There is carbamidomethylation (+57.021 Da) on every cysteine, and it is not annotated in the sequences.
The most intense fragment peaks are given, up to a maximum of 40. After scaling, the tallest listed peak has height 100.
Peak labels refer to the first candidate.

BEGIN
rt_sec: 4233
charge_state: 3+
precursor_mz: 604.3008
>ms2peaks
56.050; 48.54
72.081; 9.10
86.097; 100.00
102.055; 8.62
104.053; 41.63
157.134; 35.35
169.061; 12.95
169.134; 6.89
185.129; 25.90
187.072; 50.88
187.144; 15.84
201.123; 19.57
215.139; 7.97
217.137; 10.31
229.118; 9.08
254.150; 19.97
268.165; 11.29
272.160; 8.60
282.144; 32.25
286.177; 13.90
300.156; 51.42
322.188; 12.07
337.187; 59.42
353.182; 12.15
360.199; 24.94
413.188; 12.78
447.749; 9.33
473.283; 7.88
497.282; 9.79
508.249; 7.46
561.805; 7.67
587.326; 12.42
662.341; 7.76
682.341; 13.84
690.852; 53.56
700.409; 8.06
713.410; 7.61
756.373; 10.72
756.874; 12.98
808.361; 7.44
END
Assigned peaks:
360.199 y4
473.283 y5 +I
587.326 y6 +N
700.409 y7 +L
447.749 y9++ +GH
497.282 y10++ +V
561.805 y11++ +E
662.341 y13++ +NS
690.852 y14++ +G
756.373 y15++ +M
187.072 b2 +EG
300.156 b3 +L
682.341 y14-NH3++
169.061 b2-H2O
282.144 b3-H2O
413.188 b4-H2O
102.055 a1
272.160 a3
201.123 int(EV-CO)
229.118 int(EV)
72.081 V immonium
86.097 L/I immonium
104.053 M immonium
756.874 y15++ isotope
Candidates, best first:
* EGLMGNSEVGHLNIGAGR (confidence 0.99)
Modifications: none | Monoisotopic mass: 1809.8792 Da | Intensity explained: 64% | Bond coverage: 11 of 17 | Source protein: 2,3-bisphosphoglycerate-independent phosphoglycerate mutase (CNAG_06900, J9VL33) | Location: 77-94 | Organism: Cryptococcus neoformans

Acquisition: The specimen is from Cryptococcus neoformans VNI. Sample conditions: strain: clinical isolate 2807 (VNI); material: cytoplasmic protein extract of yeast cells; medium: minimal medium. Digestion of the proteins employed trypsin. Instrument = Q Exactive HF.